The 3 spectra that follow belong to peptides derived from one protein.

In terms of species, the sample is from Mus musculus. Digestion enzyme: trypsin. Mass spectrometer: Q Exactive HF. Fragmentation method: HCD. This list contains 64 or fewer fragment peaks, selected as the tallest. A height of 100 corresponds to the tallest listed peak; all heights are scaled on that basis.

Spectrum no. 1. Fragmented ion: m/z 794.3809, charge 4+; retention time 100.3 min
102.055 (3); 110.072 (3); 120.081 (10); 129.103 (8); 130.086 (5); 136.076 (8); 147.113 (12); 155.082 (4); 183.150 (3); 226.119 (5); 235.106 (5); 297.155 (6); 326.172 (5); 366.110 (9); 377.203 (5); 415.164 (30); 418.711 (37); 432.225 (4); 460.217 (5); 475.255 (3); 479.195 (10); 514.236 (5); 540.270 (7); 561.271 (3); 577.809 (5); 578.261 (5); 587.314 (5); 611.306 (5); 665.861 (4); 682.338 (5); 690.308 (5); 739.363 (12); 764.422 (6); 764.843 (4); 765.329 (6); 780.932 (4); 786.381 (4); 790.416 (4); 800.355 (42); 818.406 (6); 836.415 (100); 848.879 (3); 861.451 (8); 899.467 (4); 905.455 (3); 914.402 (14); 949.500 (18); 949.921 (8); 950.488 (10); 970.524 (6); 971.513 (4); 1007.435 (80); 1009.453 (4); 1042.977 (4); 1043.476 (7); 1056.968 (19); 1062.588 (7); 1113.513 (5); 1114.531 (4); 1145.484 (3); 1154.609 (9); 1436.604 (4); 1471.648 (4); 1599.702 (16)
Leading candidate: DCFIVYQGHHGDVGAPMADVILPGAAYTEK (almost certain)
Annotated peaks:
m/z 836.415: y8
m/z 1007.435: b19++
m/z 800.355: b15++
m/z 418.711: y8++
m/z 415.164: int. PMAD
m/z 1056.968: b20++
m/z 949.500: y9
m/z 1599.702: b15
m/z 914.402: b17++
m/z 739.363: y7
m/z 147.113: y1
m/z 120.081: imm. F
m/z 479.195: b4
m/z 950.488: y19-H2O++
m/z 366.110: b3
m/z 129.103: y1-H2O
m/z 136.076: imm. Y
m/z 949.921: b18++
m/z 1062.588: y10
m/z 540.270: y4
m/z 818.406: y8-H2O
m/z 297.155: y5-H2O++
m/z 377.203: y3
m/z 578.261: b5
m/z 682.338: y6
m/z 460.217: int. PGAAY
m/z 514.236: int. PMADV
m/z 1113.513: b21++
m/z 130.086: y1-NH3
m/z 226.119: int. GAP
m/z 235.106: int. AY
m/z 611.306: y5
m/z 155.082: int. PG
m/z 764.843: b14++
m/z 1471.648: b13
m/z 561.271: int. PGAAYT
m/z 102.055: imm. E
m/z 110.072: imm. H
m/z 475.255: y9++
m/z 848.879: b16++

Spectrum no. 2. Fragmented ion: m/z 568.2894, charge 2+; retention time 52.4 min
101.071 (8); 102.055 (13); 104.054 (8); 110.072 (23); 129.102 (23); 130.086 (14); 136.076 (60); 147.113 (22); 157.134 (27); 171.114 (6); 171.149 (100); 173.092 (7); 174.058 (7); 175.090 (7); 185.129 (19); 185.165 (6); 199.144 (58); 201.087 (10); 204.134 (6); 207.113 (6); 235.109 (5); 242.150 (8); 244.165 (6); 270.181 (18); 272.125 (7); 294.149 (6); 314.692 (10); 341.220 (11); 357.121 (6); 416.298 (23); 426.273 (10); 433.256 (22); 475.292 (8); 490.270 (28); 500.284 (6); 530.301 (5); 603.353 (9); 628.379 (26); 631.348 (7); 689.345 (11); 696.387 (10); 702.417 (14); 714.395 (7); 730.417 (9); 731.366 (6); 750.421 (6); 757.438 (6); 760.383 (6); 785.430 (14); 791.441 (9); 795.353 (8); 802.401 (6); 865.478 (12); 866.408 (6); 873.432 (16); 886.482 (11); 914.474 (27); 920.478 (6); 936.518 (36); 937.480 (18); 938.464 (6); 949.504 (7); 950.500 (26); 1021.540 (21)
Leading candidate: VVAACAMPVM(ox)K (almost certain)
Annotated peaks:
m/z 171.149: a2
m/z 199.144: b2
m/z 490.270: y4
m/z 129.102: y1-H2O
m/z 147.113: y1
m/z 270.181: b3
m/z 873.432: y9-CH4SO
m/z 130.086: y1-NH3
m/z 341.220: b4
m/z 426.273: y4-CH4SO
m/z 242.150: int. VAA
m/z 104.054: imm. M
m/z 795.353: y7
m/z 294.149: y2
m/z 802.401: y8-CH4SO
m/z 866.408: y8
Likely co-fragmented peptide: RLYPPSAEYPDLRK (3+, m/z 568.97): y3 416.298, b3 433.256, y5 628.379, b6 714.395, b7 785.430, y6 791.441, b8 914.474

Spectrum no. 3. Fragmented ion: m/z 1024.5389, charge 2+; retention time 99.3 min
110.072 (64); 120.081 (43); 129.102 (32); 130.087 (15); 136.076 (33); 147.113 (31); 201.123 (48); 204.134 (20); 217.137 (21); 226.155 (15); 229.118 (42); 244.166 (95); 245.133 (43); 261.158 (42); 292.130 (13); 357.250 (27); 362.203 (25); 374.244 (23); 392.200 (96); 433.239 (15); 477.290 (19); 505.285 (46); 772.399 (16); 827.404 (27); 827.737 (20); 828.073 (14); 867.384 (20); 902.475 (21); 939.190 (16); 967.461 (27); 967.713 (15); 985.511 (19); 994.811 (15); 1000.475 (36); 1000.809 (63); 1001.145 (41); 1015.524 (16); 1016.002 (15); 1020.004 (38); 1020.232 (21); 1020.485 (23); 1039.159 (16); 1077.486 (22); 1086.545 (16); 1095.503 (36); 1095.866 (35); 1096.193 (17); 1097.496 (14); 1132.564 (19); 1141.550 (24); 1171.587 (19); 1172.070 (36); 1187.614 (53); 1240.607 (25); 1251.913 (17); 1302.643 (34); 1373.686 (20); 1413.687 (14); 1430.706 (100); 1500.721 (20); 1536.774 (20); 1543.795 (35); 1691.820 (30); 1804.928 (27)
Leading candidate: MLFLLGADGGCITRQDLPK (almost certain)
Annotated peaks:
m/z 1430.706: y14
m/z 392.200: b3
m/z 244.166: y2
m/z 1187.614: y11
m/z 201.123: int. DL-CO
m/z 505.285: b4
m/z 245.133: b2
m/z 120.081: imm. F
m/z 229.118: int. DL
m/z 261.158: int. LF
m/z 1543.795: y15
m/z 1302.643: y12
m/z 129.102: y1-H2O
m/z 147.113: y1
m/z 1691.820: b16
m/z 357.250: y3
m/z 374.244: int. LFL
m/z 902.475: y17++
m/z 217.137: a2
m/z 1373.686: y13
m/z 477.290: a4
m/z 1015.524: p-H2O++
m/z 772.399: y15++
m/z 130.087: y1-NH3
m/z 226.155: y2-H2O
m/z 1413.687: y14-NH3

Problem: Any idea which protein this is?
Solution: NADH-ubiquinone oxidoreductase 75 kDa subunit, mitochondrial (Ndufs1, Q91VD9).

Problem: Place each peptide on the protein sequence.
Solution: VVAACAMPVMK (88-98), MLFLLGADGGCITRQDLPK (544-562), DCFIVYQGHHGDVGAPMADVILPGAAYTEK (563-592).

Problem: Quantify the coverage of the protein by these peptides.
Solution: Residues covered: 60; residues in the protein: 727; coverage: 8%.